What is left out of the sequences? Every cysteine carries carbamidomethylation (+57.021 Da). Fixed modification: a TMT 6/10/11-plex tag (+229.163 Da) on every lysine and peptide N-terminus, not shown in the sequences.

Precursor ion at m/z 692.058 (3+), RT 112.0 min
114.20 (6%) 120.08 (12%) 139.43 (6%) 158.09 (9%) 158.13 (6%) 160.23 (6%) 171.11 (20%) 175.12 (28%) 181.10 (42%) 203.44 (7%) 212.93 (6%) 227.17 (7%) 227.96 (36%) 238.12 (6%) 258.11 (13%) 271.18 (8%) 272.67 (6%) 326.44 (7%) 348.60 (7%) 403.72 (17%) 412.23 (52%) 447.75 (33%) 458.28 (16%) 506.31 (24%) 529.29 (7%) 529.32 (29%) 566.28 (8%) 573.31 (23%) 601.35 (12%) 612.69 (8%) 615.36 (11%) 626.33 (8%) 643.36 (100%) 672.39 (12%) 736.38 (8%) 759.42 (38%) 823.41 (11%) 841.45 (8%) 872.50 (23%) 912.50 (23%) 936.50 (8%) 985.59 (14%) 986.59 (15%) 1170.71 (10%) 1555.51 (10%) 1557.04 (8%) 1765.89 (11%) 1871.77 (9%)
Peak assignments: 175.12 (y1 +R); 566.28 (y4 +M[Oxidation]ML); 736.38 (y6 +AV); 823.41 (y7 +S); 936.50 (y8 +L); 458.28 (b2 +DL); 529.32 (b3 +A); 643.36 (b4 +N); 841.45 (b6 +PT); 912.50 (b7 +A); 158.09 (y1-NH3); 271.18 (y2-NH3); 601.35 (y5-CH4SO); 672.39 (y6-CH4SO); 759.42 (y7-CH4SO); 872.50 (y8-CH4SO); 985.59 (y9-CH4SO); 626.33 (b4-NH3); 615.36 (a4); 986.59 (y9-CH4SO iso1)
Rank 1: DLANPTALLLSAVM[Oxidation]MLR (prob. 60%); alternatively DLANPTALLLSAVMM[Oxidation]LR (prob. 40%)
The fragments leave the site open.
Protein match: Probable isocitrate dehydrogenase [NAD] subunit alpha, mitochondrial (Idh3a, Q9VWH4); Measured neutral mass: 2073.152 Da

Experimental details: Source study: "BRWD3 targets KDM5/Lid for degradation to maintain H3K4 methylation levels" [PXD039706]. The sample is from Drosophila melanogaster. Recorded for this sample: material: embryos; time: 18-24 h after egg laying; extract: anti-HA immunoprecipitation; mixed conditions: BRWD3-HA IP and Oregon-R control IP, 3 replicates each. The protease used was trypsin. Mass spectrometer Orbitrap Fusion, fragmentation HCD.